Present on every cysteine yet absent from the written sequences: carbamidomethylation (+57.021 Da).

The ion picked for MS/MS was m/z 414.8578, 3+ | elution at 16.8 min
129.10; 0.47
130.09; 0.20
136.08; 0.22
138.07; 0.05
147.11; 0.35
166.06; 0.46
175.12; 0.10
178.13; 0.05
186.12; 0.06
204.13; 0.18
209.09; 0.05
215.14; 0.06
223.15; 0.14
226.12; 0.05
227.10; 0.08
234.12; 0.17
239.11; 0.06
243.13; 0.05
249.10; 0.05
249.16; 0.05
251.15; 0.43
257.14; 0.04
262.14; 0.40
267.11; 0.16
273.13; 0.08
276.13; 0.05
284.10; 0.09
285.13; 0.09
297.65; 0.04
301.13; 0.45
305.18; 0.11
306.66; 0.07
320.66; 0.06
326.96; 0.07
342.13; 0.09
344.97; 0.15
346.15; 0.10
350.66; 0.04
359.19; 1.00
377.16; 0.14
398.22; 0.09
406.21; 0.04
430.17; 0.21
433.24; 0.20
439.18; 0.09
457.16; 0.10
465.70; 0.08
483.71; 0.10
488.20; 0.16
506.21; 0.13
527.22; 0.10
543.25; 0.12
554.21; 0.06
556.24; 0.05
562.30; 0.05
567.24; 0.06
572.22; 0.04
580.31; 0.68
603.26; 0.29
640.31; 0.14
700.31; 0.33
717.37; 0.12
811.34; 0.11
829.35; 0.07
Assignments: y1 +K (147.11), y2 +D (262.14), y3 +D (377.16), y4 +E (506.21), y5 +P (603.26), y6 +P (700.31), y6^2 (350.66), y7 +E (829.35), y8^2 +H (483.71), b4 (543.25), b5 +P (640.31), b5^2 (320.66), y1-H2O (129.10), y1-NH3 (130.09), y4-H2O (488.20), y7-H2O (811.34), y9-H2O^2 (556.24), a2 (249.16), PED internal (342.13), YHE internal (430.17), PPED internal (439.18), PEDD internal (457.16), YHEP internal (527.22), PPEDD internal (554.21), immonium Y (136.08)
Proposed sequence: LYHEPPEDDK
Confidence: 99%
PTMs: none | Chemical formula: C55H79N13O20 | Theoretical neutral mass: 1241.5564 Da | Bonds covered: 8 of 9 | Taxon: Mus musculus | Measured neutral mass: 1241.552 Da | Residues the ladder does not order: L1-Y2

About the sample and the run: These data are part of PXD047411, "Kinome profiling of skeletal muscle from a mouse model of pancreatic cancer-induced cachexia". Organism: Mus musculus. Conditions of this sample: strain: C57BL/6J; material: quadriceps muscle; extract: multiplexed kinase inhibitor bead enrichment. The digest was prepared with trypsin. Instrument and fragmentation method: Q Exactive HF, HCD.